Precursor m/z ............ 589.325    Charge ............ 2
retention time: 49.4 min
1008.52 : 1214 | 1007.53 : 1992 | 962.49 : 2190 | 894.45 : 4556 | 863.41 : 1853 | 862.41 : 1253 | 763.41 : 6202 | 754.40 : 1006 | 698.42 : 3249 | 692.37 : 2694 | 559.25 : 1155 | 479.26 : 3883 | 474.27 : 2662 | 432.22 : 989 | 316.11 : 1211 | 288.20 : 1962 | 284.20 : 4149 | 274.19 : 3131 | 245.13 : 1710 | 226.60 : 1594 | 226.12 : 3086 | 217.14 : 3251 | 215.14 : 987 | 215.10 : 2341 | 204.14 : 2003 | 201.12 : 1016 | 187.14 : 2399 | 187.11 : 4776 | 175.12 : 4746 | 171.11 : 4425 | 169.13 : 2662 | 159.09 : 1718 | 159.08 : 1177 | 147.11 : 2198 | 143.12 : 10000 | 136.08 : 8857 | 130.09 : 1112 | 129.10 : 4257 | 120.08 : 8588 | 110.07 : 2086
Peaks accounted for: {"147.11": "y1", "204.14": "y2", "479.26": "y4", "692.37": "y6", "763.41": "y7", "894.45": "y8", "1007.53": "y9", "171.11": "b2", "284.20": "b3", "129.10": "y1-H2O", "130.09": "y1-NH3", "187.11": "y2-NH3", "143.12": "a2", "120.08": "immonium F"}
Proposed peptide: GILMANVFQGK
Confidence: 0.99
Matched intensity: 51%; Backbone bonds with an ion: 7 of 10; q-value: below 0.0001; Precursor neutral mass: 1176.635 Da

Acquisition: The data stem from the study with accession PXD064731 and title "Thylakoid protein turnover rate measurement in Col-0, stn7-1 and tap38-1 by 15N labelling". The biological material was derived from Arabidopsis thaliana. The protease used was trypsin. Instrument used: Orbitrap Exploris 240. Fragmentation used: HCD.